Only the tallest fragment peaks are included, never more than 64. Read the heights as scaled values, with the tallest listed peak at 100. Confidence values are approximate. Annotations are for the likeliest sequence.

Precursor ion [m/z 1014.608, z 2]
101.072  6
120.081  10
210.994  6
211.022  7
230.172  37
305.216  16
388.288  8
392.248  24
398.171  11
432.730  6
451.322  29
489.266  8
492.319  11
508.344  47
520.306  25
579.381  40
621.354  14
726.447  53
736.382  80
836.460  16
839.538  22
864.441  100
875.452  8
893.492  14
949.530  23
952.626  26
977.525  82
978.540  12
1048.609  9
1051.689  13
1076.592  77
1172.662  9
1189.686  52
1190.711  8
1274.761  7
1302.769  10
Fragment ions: 864.441 [b5+]; 977.525 [b6+]; 736.382 [b4+]; 1076.592 [b7+]; 726.447 [y4+]; 1189.686 [b8+]; 508.344 [y2+]; 579.381 [y3+]; 451.322 [y1+]; 952.626 [y6+]; 520.306 [b2+]; 392.248 [b1+]; 949.530 [a6+]; 839.538 [y5+]; 305.216 [intact tag]; 621.354 [b3+]; 1051.689 [y7+]; 1302.769 [b9+]; 120.081 [imm(F)]; 1172.662 [b8-NH3+]; 1274.761 [a9+]; 101.072 [imm(Q)]
Best hit: [+304.2071]-SQTDQLVLIFAGK[+304.2071] (confident)
Elemental formula: C80[13C]14H156N18[15N]4O26
Calculated monoisotopic mass: 2027.1912 Da
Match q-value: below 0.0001
Protein: Ubiquilin-2 (Ubqln2, Q9QZM0)
Position in protein: 67-79
Taxon: Mus musculus
Observed mass: 2027.201 Da
Order taken from the database: none

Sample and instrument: Organism(s): Mus musculus. Conditions of this sample: material: medial prefrontal cortex. The peptides result from digestion with trypsin. MS instrument: Orbitrap Fusion Lumos.